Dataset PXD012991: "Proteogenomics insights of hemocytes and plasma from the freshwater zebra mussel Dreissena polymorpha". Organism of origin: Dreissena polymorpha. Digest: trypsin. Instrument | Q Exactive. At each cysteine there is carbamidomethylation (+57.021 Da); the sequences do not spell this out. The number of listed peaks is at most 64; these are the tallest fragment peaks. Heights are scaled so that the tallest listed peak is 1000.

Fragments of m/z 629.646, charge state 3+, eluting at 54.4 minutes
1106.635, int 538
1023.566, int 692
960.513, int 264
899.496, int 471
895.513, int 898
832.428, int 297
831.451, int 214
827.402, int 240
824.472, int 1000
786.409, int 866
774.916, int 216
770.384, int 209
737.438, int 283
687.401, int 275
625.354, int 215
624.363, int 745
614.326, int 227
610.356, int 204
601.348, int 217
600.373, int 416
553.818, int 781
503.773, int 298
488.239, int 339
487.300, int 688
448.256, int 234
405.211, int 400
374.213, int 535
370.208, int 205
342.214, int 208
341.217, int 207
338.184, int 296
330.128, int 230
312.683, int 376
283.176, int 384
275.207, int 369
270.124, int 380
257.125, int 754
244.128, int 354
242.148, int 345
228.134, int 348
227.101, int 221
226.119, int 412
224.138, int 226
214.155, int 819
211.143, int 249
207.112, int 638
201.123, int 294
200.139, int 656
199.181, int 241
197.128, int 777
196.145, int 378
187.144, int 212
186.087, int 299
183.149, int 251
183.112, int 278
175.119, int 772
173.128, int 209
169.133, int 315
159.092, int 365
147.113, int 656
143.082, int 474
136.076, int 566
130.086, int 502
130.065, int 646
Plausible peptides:
  QLSM(+15.99)DCIQASLHLAQR, 99%
PTMs: oxidation on M4
Formula: C77H131N25O26S2
Calculated monoisotopic mass: 1885.9139 Da
Share of listed intensity explained: 31%
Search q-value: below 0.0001
Protein: Maestro heat-like repeat-containing protein family member 1 (DPMN_177843, A0A9D4IM11)
Protein positions: 998-1013
Protein's organism: Dreissena polymorpha
Precursor neutral mass: 1885.916 Da
Stretches of unproven order: Q1-L2, S3-I7, A14-Q15
Fragment assignments: 175.119 = y_1+, 214.155 = a_2+, 224.138 = b_2-H2O+, 242.148 = b_2+, 312.683 = y_5++, 338.184 = internal-SLH, 374.213 = y_3+, 448.256 = y_8++, 487.300 = y_4+, 503.773 = y_9-NH3++, 624.363 = y_5+, 737.438 = y_6+, 824.472 = y_7+, 895.513 = y_8+, 1023.566 = y_9+